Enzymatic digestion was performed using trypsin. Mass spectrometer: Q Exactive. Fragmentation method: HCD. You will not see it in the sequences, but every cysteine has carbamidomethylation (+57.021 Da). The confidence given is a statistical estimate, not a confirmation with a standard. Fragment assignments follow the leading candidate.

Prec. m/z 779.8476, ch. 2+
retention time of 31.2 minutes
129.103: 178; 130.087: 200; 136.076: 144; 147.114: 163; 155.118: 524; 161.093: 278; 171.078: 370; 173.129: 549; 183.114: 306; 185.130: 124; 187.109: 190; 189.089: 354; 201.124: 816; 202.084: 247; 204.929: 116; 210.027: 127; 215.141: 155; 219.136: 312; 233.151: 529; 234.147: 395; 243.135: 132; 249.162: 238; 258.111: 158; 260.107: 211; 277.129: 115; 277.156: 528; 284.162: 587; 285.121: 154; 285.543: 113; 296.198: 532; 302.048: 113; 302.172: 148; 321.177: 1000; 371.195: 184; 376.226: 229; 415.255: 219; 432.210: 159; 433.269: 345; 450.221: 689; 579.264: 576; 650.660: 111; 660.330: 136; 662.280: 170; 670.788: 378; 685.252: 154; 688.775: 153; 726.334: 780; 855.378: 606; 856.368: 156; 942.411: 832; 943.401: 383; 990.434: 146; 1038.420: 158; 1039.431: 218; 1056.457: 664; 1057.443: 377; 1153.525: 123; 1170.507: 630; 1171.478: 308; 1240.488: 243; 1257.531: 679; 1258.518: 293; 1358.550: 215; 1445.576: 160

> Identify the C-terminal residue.
K (lysine).

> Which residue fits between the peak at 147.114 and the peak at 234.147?
Gap of 87.033 observed, consistent with residue mass 87.032 for serine (S).

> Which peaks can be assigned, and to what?
y1-18 (129.103); y1-17 (130.087); y1 (147.114); internal-ST-28 (161.093); internal-ST-18 (171.078); a2 (173.129); b2-18 (183.114); internal-ST (189.089); b2 (201.124); internal-SN (202.084); y2 (234.147); b3-18 (284.162); b3 (302.172); y3 (321.177); b4-18 (371.195); y4-18 (432.210); y4 (450.221); y5 (579.264); y12-18(2+) (670.788); y6 (726.334); y7 (855.378); y8 (942.411); y9-17 (1039.431); y9 (1056.457); y10 (1170.507); y11-17 (1240.488); y11 (1257.531)

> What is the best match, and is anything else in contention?
LSTSNNSEFEESSK (99%)